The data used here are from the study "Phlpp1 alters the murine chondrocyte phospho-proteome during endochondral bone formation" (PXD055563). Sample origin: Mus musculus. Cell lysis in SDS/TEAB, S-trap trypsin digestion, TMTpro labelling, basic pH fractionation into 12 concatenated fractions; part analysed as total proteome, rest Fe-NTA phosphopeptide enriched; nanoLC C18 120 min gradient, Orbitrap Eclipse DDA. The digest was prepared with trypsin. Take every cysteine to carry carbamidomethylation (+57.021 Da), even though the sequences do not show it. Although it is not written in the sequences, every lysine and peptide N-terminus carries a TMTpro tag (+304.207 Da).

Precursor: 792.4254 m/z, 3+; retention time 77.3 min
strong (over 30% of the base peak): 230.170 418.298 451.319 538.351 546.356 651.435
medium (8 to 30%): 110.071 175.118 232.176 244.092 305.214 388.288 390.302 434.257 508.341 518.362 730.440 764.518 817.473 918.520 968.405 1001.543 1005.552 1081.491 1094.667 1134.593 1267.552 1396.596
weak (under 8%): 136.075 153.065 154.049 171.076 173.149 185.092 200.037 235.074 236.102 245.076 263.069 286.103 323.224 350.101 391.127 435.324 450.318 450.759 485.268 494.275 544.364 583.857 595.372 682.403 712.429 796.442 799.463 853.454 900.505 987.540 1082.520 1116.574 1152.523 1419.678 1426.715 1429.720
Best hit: LQPSSTSESM(ox)DQLLSK
Certainty: firm
Competing matches: nothing close
Calculated mass: 2374.2547 Da
Mass error: -0.1 ppm
Matched intensity: 65%
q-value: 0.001
Source protein: Ataxin-2 (Atxn2, O70305)
Precursor neutral mass: 2374.254 Da
Order not fixed by the main ion series: P3-S4, S9-Q12
Fragment matches: 546.356: b2, 538.351: y2, 451.319: y1, 651.435: y3, 418.298: b1, 305.214: tag ion, 1134.593: b8, 817.473: b5, 730.440: b4, 764.518: y4, 1005.552: b7, 918.520: b6, 244.092: internal DQ, 518.362: a2, 390.302: a1, 235.074: internal SM(ox), 712.429: b4-H2O, 900.505: b6-H2O, 799.463: b5-H2O, 1116.574: b8-H2O, 263.069: internal M(ox)D, 987.540: b7-H2O, 185.092: internal PS, 350.101: internal SM(ox)D, 391.127: internal M(ox)DQ